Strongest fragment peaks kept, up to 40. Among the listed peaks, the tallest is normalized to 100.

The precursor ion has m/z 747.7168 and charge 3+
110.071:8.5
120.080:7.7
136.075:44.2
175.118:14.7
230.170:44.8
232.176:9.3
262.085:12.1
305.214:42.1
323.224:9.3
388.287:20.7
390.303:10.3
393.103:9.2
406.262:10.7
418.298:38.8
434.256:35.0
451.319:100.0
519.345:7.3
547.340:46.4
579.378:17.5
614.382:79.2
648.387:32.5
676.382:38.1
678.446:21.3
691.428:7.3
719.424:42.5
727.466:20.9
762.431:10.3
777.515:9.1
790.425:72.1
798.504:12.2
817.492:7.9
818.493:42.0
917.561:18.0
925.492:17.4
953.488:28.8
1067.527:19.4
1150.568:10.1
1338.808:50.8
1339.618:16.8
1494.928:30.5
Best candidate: [TMTpro]-LEENYNM[Oxidation]NDALYK[TMTpro]
Estimated confidence: 99%
Theoretical neutral mass: 2240.1280 Da
Error: +0.2 ppm
Explained intensity: 60%
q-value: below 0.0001
Stretches of unproven order: M7-D9
Peak assignments: [(136.075, "Imm-Y"), (262.085, "int NM[Oxidation]"), (305.214, "intact tag"), (390.303, "a1"), (418.298, "b1"), (451.319, "y1"), (519.345, "a2"), (547.340, "b2"), (614.382, "y2"), (648.387, "a3"), (676.382, "b3"), (727.466, "y3"), (762.431, "a4"), (790.425, "b4"), (798.504, "y4"), (925.492, "a5"), (953.488, "b5"), (1067.527, "b6"), (1150.568, "b7-CH4SO")]
Probable second peptide in the scan: [TMTpro]-ELTAVVQK[TMTpro] (2+, m/z 748.47): y2 579.378, y3 678.446, b4 719.424, y4 777.515, b5 818.493, b6 917.561

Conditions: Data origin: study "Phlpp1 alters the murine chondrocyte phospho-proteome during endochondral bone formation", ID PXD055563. The biological material was derived from Mus musculus. Conditions of this sample: material: chondrocytes; extract: total protein (unenriched); fraction: 09. Digestion of the proteins employed trypsin. Run on Orbitrap Fusion Lumos.